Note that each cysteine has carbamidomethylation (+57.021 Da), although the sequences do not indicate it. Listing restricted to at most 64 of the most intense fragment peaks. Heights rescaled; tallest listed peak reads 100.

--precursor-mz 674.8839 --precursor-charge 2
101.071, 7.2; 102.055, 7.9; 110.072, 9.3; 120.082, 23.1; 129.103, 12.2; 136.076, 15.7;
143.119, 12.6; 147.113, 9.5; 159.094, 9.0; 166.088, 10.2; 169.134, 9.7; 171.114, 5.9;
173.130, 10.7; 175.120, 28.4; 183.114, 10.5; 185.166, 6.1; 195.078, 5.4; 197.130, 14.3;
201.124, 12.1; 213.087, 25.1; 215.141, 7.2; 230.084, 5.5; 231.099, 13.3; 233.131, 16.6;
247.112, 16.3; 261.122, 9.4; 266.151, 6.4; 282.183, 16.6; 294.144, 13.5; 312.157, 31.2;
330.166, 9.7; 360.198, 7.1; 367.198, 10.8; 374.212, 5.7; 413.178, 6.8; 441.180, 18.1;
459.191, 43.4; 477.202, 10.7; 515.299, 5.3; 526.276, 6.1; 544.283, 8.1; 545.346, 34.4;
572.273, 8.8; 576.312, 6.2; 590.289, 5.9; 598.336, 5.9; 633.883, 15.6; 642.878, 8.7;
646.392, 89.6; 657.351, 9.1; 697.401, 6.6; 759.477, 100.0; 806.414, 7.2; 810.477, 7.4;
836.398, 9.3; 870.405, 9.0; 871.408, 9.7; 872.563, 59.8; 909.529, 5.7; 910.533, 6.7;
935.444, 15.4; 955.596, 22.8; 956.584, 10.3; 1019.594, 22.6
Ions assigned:
175.120 y1 +R
545.346 y5
646.392 y6 +T
759.477 y7 +I
872.563 y8 +I
1019.594 y9 +M[Oxidation]
231.099 b2 +ET
330.166 b3 +V
477.202 b4 +M[Oxidation]
590.289 b5 +I
955.596 y9-CH4SO
213.087 b2-H2O
312.157 b3-H2O
459.191 b4-H2O
572.273 b5-H2O
102.055 a1
173.130 int TV-CO
183.114 int TV-H2O
197.130 int IT-H2O
201.124 int TV
215.141 int IT
247.112 int VM[Oxidation]
360.198 int VM[Oxidation]I
374.212 int M[Oxidation]II
Peptide: ETVM[Oxidation]IITGTLVR (confidence 99%)
Molecular formula: C58H105N15O19S | Precursor error: +7.5 ppm | Matched intensity: 60% | Bond coverage: 7 of 11 | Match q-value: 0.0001 | Taxon: Homo sapiens

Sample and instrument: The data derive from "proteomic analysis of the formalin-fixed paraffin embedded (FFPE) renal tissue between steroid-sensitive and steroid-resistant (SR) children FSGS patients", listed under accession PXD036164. This one is from Homo sapiens. Experimental condition: material: kidney biopsy, formalin-fixed paraffin-embedded; clinical group: focal segmental glomerulosclerosis (children). Protease for the digest: trypsin. Which instrument and fragmentation? Q Exactive HF and HCD.